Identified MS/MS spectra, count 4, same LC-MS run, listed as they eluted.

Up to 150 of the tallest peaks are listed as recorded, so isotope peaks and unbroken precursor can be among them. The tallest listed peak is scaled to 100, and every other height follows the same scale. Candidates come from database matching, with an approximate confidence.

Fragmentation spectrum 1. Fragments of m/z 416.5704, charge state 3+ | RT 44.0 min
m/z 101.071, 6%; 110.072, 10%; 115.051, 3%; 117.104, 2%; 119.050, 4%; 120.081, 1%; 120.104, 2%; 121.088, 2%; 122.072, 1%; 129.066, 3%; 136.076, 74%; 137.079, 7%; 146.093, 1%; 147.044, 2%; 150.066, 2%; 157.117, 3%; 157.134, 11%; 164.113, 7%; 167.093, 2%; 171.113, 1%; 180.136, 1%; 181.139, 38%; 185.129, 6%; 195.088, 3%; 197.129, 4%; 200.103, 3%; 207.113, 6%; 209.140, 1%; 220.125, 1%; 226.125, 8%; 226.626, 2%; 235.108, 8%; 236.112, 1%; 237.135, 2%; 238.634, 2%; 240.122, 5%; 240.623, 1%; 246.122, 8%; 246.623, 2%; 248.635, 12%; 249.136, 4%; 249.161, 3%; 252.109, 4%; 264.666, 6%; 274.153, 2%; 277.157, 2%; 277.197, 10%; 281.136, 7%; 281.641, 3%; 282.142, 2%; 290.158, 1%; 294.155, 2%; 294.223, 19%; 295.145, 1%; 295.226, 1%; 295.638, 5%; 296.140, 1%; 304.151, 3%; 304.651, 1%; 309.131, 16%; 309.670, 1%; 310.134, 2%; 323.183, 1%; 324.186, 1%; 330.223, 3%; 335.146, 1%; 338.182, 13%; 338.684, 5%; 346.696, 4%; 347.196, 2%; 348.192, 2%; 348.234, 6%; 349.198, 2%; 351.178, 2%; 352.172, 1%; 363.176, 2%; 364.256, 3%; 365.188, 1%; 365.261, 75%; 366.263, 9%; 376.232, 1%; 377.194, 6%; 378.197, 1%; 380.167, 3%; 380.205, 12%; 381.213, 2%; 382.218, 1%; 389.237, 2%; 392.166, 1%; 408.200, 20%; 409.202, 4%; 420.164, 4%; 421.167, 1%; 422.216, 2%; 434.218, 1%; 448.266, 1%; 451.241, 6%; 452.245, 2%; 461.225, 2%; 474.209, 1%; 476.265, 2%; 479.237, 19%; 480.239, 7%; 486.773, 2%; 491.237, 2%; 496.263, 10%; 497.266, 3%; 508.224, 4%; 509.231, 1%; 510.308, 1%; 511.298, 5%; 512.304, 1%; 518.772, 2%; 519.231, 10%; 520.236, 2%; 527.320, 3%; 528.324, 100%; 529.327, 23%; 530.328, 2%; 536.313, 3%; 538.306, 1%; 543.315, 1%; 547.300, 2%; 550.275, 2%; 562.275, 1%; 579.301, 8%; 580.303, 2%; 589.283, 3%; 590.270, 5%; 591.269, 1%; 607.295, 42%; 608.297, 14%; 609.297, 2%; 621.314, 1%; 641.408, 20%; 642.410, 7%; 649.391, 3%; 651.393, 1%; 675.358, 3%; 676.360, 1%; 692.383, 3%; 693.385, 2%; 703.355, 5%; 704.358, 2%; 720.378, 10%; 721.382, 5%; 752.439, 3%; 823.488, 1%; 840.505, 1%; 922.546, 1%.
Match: GGGHVAQIYAIR(+6.02)
Confidence: 0.99
PTMs: a heavy SILAC label on R12
Theoretical neutral mass: 1246.6878 Da
Peak identities: imm(Q) 101.071; imm(H) 110.072; b2 115.051; imm(Y) 136.076; imm(Y) isotope 137.079; int. AI-CO 157.134; y1-NH3 164.113; int. GH-CO 167.093; int. VA 171.113; y1 181.139; int. AI 185.129; int. GH 195.088; int. AQ 200.103; int. YA-CO 207.113; int. HV-CO 209.140; int. YA 235.108; int. YA isotope 236.112; int. HV 237.135; b6^2+ 240.122; b6^2+ isotope 240.623; int. IY-CO 249.161; int. GGH 252.109; y4^2+ 264.666; int. IY 277.157; y2-NH3 277.197; a4 281.136; a4 isotope 282.142; int. GHV 294.155; y2 294.223; b7-H2O^2+ 295.145; y2 isotope 295.226; b7-NH3^2+ 295.638; b7-NH3^2+ isotope 296.140; b7^2+ 304.151; b7^2+ isotope 304.651; b4 309.131; b4 isotope 310.134; int. IYA 348.192; y3-NH3 348.234; int. GGHV 351.178; y3 365.261; y3 isotope 366.263; a5 380.205; b5 408.200; b5 isotope 409.202; a6 451.241; a6 isotope 452.245; b6-H2O 461.225; b6 479.237; b6 isotope 480.239; y4-NH3 511.298; y4-NH3 isotope 512.304; y4 528.324; y4 isotope 529.327; y4 2nd isotope 530.328; a7 579.301; a7 isotope 580.303; b7-H2O 589.283; b7-NH3 590.270; b7-NH3 isotope 591.269; b7 607.295; b7 isotope 608.297; b7 2nd isotope 609.297; y5 641.408; y5 isotope 642.410; a8 692.383; a8 isotope 693.385; b8-NH3 703.355; b8-NH3 isotope 704.358; b8 720.378; b8 isotope 721.382; y6-NH3 752.439; y7 840.505; y8-NH3 922.546

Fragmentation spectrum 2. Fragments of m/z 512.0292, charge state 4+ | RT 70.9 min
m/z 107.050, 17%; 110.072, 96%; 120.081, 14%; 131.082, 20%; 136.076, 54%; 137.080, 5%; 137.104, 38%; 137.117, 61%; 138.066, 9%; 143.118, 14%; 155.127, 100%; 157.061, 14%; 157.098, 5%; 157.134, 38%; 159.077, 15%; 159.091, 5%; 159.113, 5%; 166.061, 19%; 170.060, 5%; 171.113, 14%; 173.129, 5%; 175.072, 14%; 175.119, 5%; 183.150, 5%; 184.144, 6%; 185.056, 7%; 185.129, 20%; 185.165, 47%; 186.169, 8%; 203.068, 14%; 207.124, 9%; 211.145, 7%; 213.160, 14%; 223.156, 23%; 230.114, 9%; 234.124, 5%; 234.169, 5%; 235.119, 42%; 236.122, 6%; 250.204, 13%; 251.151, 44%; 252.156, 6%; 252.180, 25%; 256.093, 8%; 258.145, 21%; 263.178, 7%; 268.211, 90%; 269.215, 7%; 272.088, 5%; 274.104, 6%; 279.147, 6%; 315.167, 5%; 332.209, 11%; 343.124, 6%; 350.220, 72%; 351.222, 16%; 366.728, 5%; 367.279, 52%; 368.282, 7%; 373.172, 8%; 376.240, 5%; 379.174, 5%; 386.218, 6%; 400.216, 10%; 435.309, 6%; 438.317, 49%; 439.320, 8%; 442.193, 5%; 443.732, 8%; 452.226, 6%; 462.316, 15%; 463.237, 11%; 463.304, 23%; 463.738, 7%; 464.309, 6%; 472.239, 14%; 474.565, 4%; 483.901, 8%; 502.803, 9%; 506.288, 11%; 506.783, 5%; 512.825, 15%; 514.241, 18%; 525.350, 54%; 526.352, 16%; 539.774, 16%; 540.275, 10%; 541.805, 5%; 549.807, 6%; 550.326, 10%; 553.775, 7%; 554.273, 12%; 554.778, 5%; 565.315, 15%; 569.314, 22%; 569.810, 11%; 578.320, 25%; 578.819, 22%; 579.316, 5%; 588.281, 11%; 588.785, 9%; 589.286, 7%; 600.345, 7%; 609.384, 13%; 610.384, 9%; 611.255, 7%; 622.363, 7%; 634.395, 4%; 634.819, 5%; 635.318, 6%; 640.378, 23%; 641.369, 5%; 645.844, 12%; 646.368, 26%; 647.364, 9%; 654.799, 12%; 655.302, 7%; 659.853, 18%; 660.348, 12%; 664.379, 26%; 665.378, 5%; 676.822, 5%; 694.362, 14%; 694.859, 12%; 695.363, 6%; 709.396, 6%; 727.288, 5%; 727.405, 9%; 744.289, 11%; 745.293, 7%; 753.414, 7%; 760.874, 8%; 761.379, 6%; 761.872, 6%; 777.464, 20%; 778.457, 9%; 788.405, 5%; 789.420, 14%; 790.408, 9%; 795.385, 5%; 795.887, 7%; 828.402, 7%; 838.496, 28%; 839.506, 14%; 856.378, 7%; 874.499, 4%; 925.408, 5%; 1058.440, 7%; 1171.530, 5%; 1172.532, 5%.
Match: VIHLSNLPHSGYSDSAVLK(+8.01)
Confidence: 0.99
PTMs: a heavy SILAC label on K19
Theoretical neutral mass: 2044.0833 Da
Peak identities: imm(H) 110.072; int. SA-CO 131.082; imm(Y) 136.076; imm(Y) isotope 137.080; y1-H2O 137.117; int. AV-CO 143.118; y1 155.127; int. SA 159.077; int. AV 171.113; int. SD-CO 175.072; int. LP-CO 183.150; y3^2+ 184.144; int. SD-H2O 185.056; a2 185.165; a2 isotope 186.169; int. SD 203.068; int. PH-CO 207.124; int. LP 211.145; b2 213.160; int. IH-CO 223.156; int. PH 235.119; int. PH isotope 236.122; int. IH 251.151; int. IH isotope 252.156; int. DSA-H2O 256.093; int. SAV 258.145; y5^2+ 263.178; y2 268.211; y2 isotope 269.215; int. DSA 274.104; int. LSN 315.167; b3-H2O 332.209; b3 350.220; b3 isotope 351.222; y3 367.279; y3 isotope 368.282; int. DSAV 373.172; int. PHSG 379.174; a4 435.309; y4 438.317; y4 isotope 439.320; int. HLSN 452.226; b4 463.304; b4 isotope 464.309; b9^2+ 506.288; y5 525.350; y5 isotope 526.352; b10^2+ 549.807; b11-H2O^2+ 569.314; b11^2+ 578.320; b11^2+ isotope 578.819; b11^2+ 2nd isotope 579.316; y6-H2O 622.363; y12^2+ 634.819; y12^2+ isotope 635.318; y6 640.378; b6-H2O 646.368; b12^2+ 659.853; b6 664.379; b6 isotope 665.378; b13-H2O^2+ 694.362; b13-H2O^2+ isotope 694.859; b13-H2O^2+ 2nd isotope 695.363; y7-H2O 709.396; y7 727.405; b14^2+ 760.874; b14^2+ isotope 761.379; b7 777.464; b15-H2O^2+ 795.385; b15-NH3^2+ 795.887

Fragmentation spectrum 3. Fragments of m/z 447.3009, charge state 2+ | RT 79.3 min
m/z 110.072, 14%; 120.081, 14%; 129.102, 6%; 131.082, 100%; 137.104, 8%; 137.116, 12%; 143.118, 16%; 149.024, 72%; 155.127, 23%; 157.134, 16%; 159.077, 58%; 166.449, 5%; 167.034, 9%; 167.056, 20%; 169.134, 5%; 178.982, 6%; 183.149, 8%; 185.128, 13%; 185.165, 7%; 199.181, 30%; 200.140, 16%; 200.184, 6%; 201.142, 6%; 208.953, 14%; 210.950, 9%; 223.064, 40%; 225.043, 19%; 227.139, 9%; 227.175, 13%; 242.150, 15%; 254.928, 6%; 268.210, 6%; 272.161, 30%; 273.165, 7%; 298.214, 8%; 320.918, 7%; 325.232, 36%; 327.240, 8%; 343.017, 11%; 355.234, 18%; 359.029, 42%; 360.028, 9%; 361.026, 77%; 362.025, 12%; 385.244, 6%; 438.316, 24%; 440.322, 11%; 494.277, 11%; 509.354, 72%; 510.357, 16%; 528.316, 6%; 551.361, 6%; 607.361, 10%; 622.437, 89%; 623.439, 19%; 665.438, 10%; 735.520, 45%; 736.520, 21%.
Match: SALLALGLK(+8.01)
Confidence: 0.99
PTMs: a heavy SILAC label on K9
Theoretical neutral mass: 892.5837 Da
Peak identities: a2 131.082; y1-H2O 137.116; y1 155.127; int. AL-CO 157.134; b2 159.077; int. AL 185.128; int. LL-CO 199.181; int. LL-CO isotope 200.184; int. LL 227.175; int. ALG 242.150; y2 268.210; b3 272.161; b3 isotope 273.165; int. ALL 298.214; y3 325.232; int. LALG 355.234; b4 385.244; y4 438.316; y5 509.354; y5 isotope 510.357; y6 622.437; y6 isotope 623.439; y7 735.520; y7 isotope 736.520

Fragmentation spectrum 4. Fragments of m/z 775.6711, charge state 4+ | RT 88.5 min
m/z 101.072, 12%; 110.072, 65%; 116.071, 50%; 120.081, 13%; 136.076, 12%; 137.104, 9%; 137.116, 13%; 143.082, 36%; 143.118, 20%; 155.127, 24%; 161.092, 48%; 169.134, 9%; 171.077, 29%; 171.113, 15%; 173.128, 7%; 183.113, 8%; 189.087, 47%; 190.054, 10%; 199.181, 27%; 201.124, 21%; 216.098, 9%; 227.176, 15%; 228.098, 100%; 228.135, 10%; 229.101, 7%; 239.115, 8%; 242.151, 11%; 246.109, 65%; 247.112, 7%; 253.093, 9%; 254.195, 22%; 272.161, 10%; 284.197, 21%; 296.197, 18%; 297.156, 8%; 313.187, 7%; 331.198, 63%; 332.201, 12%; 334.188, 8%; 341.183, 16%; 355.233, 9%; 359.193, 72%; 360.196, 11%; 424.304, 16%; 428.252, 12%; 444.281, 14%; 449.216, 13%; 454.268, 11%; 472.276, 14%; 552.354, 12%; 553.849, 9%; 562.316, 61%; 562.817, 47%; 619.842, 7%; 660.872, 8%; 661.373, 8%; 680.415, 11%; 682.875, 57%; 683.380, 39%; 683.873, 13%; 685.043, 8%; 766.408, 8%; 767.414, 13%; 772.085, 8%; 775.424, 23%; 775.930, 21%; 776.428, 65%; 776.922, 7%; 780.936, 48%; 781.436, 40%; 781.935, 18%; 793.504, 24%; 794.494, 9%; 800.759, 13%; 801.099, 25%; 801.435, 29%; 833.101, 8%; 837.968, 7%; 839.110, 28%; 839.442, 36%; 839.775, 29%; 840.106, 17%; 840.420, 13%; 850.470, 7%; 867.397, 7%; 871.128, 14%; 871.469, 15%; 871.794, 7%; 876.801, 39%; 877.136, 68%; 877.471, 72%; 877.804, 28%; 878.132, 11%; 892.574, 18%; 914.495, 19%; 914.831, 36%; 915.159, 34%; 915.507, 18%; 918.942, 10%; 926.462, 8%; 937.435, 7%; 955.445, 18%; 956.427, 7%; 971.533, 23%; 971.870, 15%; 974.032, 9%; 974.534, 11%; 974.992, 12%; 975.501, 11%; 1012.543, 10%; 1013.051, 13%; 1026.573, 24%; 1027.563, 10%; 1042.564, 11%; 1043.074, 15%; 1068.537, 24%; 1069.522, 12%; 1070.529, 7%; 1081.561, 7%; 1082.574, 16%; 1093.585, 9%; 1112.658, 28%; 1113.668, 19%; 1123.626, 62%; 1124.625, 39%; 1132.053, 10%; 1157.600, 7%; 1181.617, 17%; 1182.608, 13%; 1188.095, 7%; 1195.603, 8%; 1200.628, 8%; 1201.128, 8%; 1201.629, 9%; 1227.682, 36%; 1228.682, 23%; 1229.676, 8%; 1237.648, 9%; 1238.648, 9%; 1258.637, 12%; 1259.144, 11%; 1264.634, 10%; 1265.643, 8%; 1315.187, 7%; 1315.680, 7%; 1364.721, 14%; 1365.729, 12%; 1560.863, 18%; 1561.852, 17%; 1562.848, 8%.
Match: STGLILDSGATHTTAIPVHDGYVLQQGIVK(+8.01)
Confidence: 0.99
PTMs: a heavy SILAC label on K30
Theoretical neutral mass: 3098.6492 Da
Peak identities: imm(Q) 101.072; imm(H) 110.072; imm(Y) 136.076; y1-H2O 137.116; int. GL-CO 143.118; y1 155.127; a2 161.092; b2-H2O 171.077; int. GL 171.113; b2 189.087; int. LI-CO 199.181; int. SGA 216.098; int. LI 227.176; b3-H2O 228.098; b3-H2O isotope 229.101; int. TH 239.115; int. LQ 242.151; b3 246.109; b3 isotope 247.112; int. HD 253.093; y2 254.195; int. TGL 272.161; int. GLI 284.197; a4 331.198; a4 isotope 332.201; int. PVH 334.188; b4-H2O 341.183; b4 359.193; b4 isotope 360.196; y4 424.304; a5 444.281; int. PVHD 449.216; b5-H2O 454.268; b5 472.276; y5 552.354; y6 680.415; y12^2+ 682.875; y12^2+ isotope 683.380; y14^2+ 780.936; y14^2+ isotope 781.436; y14^2+ 2nd isotope 781.935; y7 793.504; y23^3+ 800.759; y23^3+ isotope 801.099; y23^3+ 2nd isotope 801.435; y24^3+ 839.110; y24^3+ isotope 839.442; y24^3+ 2nd isotope 839.775; y24^3+ 3rd isotope 840.106; y25^3+ 876.801; y25^3+ isotope 877.136; y25^3+ 2nd isotope 877.471; y25^3+ 3rd isotope 877.804; y8 892.574; y26^3+ 914.495; y26^3+ isotope 914.831; y26^3+ 2nd isotope 915.159; y18^2+ 974.032; y18^2+ isotope 974.534; y19^2+ 1042.564; y19^2+ isotope 1043.074; y10 1112.658; y10 isotope 1113.668; y23^2+ 1200.628; y23^2+ isotope 1201.128; y23^2+ 2nd isotope 1201.629; y11 1227.682; y11 isotope 1228.682; y11 2nd isotope 1229.676; y14 1560.863

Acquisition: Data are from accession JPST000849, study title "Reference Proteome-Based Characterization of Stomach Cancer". Species sampled: Homo sapiens. Gastric cancer cell lysates mixed with a heavy SILAC-labelled reference proteome, digested, peptides fractionated, and fractions analysed by LC-MS/MS on a Q Exactive. The enzyme used for digestion was trypsin. Which instrument and fragmentation? Q Exactive and HCD.